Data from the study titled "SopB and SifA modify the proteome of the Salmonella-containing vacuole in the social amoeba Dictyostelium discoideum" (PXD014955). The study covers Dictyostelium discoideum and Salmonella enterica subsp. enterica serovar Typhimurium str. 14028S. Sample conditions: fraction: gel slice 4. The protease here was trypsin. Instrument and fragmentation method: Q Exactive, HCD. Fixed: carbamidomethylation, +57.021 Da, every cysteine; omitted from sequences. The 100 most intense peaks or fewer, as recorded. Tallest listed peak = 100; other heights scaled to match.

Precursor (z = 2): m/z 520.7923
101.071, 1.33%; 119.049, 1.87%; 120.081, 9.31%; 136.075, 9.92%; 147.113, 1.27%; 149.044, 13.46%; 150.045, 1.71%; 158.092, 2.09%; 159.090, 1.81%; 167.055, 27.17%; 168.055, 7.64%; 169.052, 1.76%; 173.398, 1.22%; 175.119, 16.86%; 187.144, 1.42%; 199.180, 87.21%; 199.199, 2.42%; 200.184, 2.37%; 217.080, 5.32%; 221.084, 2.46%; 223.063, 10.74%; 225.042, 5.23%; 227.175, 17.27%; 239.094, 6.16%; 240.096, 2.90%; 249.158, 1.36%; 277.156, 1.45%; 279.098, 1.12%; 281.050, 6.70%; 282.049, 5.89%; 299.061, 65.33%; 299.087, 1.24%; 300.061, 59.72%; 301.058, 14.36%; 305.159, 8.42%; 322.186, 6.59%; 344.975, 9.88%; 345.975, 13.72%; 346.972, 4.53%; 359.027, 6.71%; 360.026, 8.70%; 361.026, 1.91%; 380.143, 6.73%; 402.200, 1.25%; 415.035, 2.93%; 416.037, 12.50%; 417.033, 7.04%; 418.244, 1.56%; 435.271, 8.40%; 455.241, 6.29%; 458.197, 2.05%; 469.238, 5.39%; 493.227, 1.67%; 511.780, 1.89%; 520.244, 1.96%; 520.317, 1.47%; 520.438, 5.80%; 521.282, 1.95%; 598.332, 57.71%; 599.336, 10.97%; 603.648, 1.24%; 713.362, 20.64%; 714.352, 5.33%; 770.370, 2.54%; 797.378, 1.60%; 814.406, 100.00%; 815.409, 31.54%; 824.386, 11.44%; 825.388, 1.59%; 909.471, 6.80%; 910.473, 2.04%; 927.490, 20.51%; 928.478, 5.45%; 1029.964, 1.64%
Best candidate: LITDYLFR (confidence 75%); else LLTDYLFR (confidence 25%)
Neutral mass: 1039.570 Da
Interpreted peaks for the first candidate:
175.119 → y1
322.186 → y2
435.271 → y3
598.332 → y4
713.362 → y5
814.406 → y6
927.490 → y7
227.175 → b2
158.092 → y1-NH3
305.159 → y2-NH3
418.244 → y3-NH3
797.378 → y6-NH3
909.471 → y7-H2O
455.241 → y7-H2O(2+)
199.180 → a2
217.080 → internal-TD
249.158 → internal-YL-CO
277.156 → internal-YL
279.098 → internal-DY
380.143 → internal-TDY
493.227 → internal-ITDY
120.081 → imm. F
136.075 → imm. Y
200.184 → a2 M+1
599.336 → y4 M+1
815.409 → y6 M+1
910.473 → y7-H2O M+1